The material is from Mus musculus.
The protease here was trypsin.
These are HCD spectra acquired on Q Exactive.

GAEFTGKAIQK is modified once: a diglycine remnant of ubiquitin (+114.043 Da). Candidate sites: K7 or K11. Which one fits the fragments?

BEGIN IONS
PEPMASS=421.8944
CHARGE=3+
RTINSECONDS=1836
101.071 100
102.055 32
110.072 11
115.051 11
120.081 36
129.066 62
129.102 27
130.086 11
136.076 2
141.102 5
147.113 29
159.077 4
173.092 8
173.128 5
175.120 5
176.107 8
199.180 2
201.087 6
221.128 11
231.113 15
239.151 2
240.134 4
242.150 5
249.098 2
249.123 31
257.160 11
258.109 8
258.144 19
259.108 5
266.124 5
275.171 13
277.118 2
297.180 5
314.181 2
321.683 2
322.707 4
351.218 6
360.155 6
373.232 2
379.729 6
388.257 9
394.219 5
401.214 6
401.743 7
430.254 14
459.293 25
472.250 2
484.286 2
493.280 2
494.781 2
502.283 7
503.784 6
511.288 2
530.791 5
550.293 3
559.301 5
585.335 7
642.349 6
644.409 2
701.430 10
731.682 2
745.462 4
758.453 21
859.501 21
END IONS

Modified at K7: GAEFTGK[GG]AIQK. ion(s): y1+ at 147.113, y2+ at 275.171 and y4+ at 459.293 | fits: K7 | does not fit: K11.

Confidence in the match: very strong, 99%
Peak assignments: a2+ = 101.07; imm E = 102.06; imm F = 120.08; b2+ = 129.07; y1-H2O+ = 129.10; y1-NH3+ = 130.09; y1+ = 147.11; int. TG = 159.08; int. AE-CO = 173.09; int. AE = 201.09; int. FT-CO = 221.13; int. FT-H2O = 231.11; int. IQ = 242.15; int. FT = 249.12; y2-H2O+ = 257.16; b3+ = 258.11; y2-NH3+ = 258.14; int. EF-H2O = 259.11; y2+ = 275.17; int. EF = 277.12; int. K[GG]A = 314.18; y5++ = 351.22; y6++ = 379.73; y3+ = 388.26; int. TGK[GG] = 401.21; y7++ = 430.25; y4+ = 459.29; int. TGK[GG]A = 472.25; int. GK[GG]AI = 484.29; y8-H2O++ = 494.78; y8++ = 503.78; y9-H2O++ = 559.30; y5+ = 701.43; y6+ = 758.45; y7+ = 859.50